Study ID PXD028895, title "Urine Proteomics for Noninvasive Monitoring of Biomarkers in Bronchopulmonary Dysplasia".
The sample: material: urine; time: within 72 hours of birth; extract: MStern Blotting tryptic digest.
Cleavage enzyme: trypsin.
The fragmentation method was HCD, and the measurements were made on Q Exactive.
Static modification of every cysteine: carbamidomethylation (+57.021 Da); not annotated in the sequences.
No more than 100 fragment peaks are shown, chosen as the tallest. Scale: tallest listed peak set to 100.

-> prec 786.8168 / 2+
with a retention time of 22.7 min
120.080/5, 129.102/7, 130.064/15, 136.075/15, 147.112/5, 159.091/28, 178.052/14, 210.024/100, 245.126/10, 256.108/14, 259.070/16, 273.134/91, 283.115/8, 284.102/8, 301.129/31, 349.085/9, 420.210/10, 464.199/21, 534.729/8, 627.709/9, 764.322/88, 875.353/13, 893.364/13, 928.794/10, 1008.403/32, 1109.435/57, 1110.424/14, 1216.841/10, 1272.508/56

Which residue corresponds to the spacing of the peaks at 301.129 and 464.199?
The residue matching the gap of 163.070 is tyrosine (Y), residue mass 163.063.

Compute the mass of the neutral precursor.
1571.619 Da, the result of (m/z minus 1.00728) times 2.

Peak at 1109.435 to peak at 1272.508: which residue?
The peaks are 163.073 apart, matching tyrosine (Y) with residue mass 163.063.

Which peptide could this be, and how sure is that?
NWYTDEPSCGSEK
Conf.: 99%

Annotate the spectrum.
  273.13 a2
  764.32 y7
  1109.44 y10
  1272.51 y11
  1008.40 y9
  301.13 b2
  159.09 W immonium
  464.20 b3
  136.08 Y immonium
  893.36 y8
  875.35 y8-H2O
  420.21 y4
  283.12 b2-H2O
  284.10 b2-NH3
  129.10 y1-H2O
  147.11 y1

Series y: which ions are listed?
y1, y4, y7, y8, y9, y10 and y11.